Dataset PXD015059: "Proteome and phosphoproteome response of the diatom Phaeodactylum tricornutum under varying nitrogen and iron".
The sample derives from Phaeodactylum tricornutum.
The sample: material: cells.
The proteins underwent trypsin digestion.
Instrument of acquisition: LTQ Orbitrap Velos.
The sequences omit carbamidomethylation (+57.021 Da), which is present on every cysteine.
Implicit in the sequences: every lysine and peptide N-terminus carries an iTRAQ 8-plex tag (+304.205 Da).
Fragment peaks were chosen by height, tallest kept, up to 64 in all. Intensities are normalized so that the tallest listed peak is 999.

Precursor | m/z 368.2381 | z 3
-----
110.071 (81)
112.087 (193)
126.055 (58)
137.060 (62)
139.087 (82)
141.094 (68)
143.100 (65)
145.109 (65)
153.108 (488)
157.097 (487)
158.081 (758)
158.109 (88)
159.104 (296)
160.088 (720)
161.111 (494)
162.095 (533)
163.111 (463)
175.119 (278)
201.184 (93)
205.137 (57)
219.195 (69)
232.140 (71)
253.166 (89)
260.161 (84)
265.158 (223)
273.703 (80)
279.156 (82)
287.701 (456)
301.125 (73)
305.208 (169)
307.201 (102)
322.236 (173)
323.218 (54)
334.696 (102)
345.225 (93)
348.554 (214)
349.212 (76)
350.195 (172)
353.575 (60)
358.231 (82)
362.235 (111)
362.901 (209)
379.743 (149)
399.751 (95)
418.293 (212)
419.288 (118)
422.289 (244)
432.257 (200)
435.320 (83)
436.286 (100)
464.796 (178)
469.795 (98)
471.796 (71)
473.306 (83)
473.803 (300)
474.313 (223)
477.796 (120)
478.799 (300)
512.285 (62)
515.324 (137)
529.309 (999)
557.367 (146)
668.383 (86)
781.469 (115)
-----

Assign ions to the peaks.
mz,ion
529.309,y5
287.701,b2++
175.119,y1
265.158,y5++
418.293,b1
432.257,y4
112.087,Imm-R-NH3
464.796,b6++
379.743,b4++
557.367,b2-NH3
362.235,precursor-H2O+++
334.696,y6-NH3++
436.286,b5++
345.225,y3
668.383,y6-NH3
232.140,y2
512.285,y5-NH3

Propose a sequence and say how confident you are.
LRPSLGR
Probability: 99%

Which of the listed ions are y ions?
y1, y2, y3, y4 and y5.

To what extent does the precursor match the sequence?
m/z (calc) = 368.2381; error = -0.1 ppm.